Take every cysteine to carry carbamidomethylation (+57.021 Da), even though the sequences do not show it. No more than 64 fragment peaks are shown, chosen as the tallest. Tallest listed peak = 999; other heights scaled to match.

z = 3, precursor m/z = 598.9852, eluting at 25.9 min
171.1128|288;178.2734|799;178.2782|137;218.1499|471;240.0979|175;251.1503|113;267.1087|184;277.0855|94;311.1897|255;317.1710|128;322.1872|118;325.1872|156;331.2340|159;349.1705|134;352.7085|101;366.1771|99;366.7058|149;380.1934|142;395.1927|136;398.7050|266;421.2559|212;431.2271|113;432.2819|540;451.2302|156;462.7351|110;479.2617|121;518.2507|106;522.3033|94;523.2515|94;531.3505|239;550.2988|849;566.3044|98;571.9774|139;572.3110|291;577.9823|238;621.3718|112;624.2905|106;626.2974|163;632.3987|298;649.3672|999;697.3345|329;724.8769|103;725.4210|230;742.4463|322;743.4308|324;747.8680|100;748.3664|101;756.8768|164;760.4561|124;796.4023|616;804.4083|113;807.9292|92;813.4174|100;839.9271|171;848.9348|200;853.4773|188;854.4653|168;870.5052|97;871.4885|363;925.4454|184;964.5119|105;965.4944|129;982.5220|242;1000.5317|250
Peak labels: none made
Candidate peptides: unidentified
Measured neutral mass: 1793.934 Da

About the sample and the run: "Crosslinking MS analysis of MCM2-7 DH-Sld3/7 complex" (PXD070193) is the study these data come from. Taxonomy: Saccharomyces cerevisiae. Crosslinking mass spectrometry was used to check the 3D organisation of the phosphorylated MCM2-7 double hexamer bound to Sld3-Sld7, especially the flexible Sld3/7 regions, in support of cryo-EM models. A single BS3-crosslinked preparation was digested and fractionated by size exclusion chromatography, and each fraction was analysed by LC-MS/MS, with some fractions injected twice. Recorded for this sample: run type: fraction series; material: purified MCM2-7 double hexamer-Sld3/Sld7 protein complex; treatment: BS3 crosslinking; dose: 5 mM BS3; extract: tryptic peptides, size exclusion enriched crosslinked peptides; fraction: SEC fraction 9. enzyme=trypsin. Instrument | Orbitrap Fusion Lumos.